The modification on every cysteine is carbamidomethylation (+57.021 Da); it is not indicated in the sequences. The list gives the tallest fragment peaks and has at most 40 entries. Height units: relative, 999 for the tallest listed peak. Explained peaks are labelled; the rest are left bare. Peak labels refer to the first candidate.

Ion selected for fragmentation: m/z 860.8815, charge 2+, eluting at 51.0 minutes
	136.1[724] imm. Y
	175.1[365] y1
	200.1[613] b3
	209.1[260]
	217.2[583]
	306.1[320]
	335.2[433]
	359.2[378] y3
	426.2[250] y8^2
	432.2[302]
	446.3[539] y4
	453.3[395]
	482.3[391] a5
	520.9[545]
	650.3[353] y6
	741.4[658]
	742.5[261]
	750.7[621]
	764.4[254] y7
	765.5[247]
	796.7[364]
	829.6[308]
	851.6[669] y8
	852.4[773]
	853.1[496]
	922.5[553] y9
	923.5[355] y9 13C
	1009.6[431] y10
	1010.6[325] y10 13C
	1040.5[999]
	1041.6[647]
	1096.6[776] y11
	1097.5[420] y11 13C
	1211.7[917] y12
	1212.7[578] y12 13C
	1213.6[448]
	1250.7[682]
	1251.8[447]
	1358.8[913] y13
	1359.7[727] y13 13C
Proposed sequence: GAAYFDSSASNGFSPSR [99%]
PTMs: none; Molecular formula: C74H105N21O27; Calculated mass: 1719.7489 Da; Share of listed intensity explained: 52%; Bonds covered: 12 of 16; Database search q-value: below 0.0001; Species: Toxoplasma gondii; Neutral mass: 1719.748 Da; Order not shown by the fragments: G1-A3, G12-F13, P15-S16

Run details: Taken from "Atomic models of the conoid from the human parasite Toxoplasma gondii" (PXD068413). Sample organism: Toxoplasma gondii. Digestion enzyme: trypsin. Spectrometer: Orbitrap Eclipse. Low-resolution MS/MS; allow 0.5 m/z on fragment masses.